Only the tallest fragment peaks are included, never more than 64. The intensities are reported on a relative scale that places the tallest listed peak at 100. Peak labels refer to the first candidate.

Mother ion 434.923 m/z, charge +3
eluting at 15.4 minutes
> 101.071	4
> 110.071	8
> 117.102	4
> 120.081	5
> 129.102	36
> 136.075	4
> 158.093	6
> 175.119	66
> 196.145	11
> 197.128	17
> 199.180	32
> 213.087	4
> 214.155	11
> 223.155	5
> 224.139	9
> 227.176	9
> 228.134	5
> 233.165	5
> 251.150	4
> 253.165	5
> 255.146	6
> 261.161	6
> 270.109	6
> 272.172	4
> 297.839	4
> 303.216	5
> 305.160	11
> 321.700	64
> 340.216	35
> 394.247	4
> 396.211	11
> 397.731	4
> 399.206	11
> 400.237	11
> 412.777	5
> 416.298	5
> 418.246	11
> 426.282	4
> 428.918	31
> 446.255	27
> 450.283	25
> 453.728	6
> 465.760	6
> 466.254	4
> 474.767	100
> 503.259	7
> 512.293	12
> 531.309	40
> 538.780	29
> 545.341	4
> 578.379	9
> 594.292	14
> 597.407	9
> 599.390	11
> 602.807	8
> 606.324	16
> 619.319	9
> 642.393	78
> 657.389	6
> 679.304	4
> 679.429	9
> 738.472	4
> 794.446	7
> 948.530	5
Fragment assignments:
  175.119 y1 +R
  303.216 y2 +K
  450.283 y3 +F
  578.379 y4 +K
  679.429 y5 +T
  340.216 y5++
  794.446 y6 +D
  397.731 y6++
  446.255 y7++ +P
  948.530 y8 +G
  474.767 y8++
  531.309 y9++ +L
  158.093 y1-NH3
  465.760 y8-H2O++
  466.254 y8-NH3++
  224.139 b2-H2O
  394.247 b4-H2O
  606.324 b6-H2O
  101.071 a1
  214.155 a2
  428.918 prec-H2O+++
  199.180 int. LL-CO
  213.087 int. PD
  227.176 int. LL
  270.109 int. GPD
  120.081 Imm-F
Sequences that fit:
* QLLGPDTKFKR [confident, 99%]
PTMs: none | Calculated mass: 1301.7456 Da | Explained intensity: 51% | Cleavages seen: 9 of 10 | Protein: ATP-dependent zinc metalloprotease FtsH (ftsH, B2UMY1) | Position in protein: 226-236 | Protein's organism: Akkermansia muciniphila | Observed mass: 1301.747 Da | Order not shown by the fragments: Q1-L2

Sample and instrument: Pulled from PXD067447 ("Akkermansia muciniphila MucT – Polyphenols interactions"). Origin (species): Akkermansia muciniphila ATCC BAA-835. Conditions of this sample: strain: MucT (ATCC BAA-835); material: cells; medium: basal medium; treatment: vehicle control; time: 12 h. Proteins were proteolysed with trypsin. The instrument was Orbitrap Exploris 480, and the fragmentation method was HCD.